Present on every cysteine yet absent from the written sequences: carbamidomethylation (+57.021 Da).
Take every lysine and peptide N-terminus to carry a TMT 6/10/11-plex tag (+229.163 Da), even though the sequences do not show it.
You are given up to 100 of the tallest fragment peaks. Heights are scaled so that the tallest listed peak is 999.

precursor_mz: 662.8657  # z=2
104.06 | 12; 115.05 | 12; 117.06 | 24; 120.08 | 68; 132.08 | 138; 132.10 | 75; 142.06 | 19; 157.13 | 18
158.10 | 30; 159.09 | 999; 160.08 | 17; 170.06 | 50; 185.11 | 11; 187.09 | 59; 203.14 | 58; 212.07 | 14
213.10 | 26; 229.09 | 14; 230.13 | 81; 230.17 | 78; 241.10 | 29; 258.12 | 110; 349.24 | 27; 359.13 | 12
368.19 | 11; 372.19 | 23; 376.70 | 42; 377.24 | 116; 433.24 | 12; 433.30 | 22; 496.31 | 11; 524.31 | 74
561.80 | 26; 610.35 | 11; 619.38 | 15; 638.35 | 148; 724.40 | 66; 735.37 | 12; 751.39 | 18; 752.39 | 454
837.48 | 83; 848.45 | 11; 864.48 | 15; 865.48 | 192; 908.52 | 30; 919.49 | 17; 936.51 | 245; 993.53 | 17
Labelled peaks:
132.10 y1
203.14 y2
377.24 b1
524.31 b2
638.35 b3
752.39 b4
865.48 b5
936.51 b6
735.37 b4-NH3
848.45 b5-NH3
919.49 b6-NH3
349.24 a1
496.31 a2
610.35 a3
724.40 a4
837.48 a5
908.52 a6
229.09 internal NN
230.13 internal AW-CO
258.12 internal AW
120.08 Imm-F
159.09 Imm-W
230.17 tag ion
Proposed peptide: FFNNLAWAL (0.99)
Modifications: only the fixed ones
Formula: C63[13C]4H94N13[15N]O14
Theoretical neutral mass: 1323.7178 Da
Mass error: -0.8 ppm
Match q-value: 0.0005
Measured neutral mass: 1323.717 Da
Peptide ends: one end was not made by the enzyme
Residues whose order the peaks leave open: none

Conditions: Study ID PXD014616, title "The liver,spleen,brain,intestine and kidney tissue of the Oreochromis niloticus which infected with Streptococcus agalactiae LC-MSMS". The sample originates from Oreochromis niloticus niloticus. The digest was prepared with trypsin. Instrument: Q Exactive; fragmentation: HCD.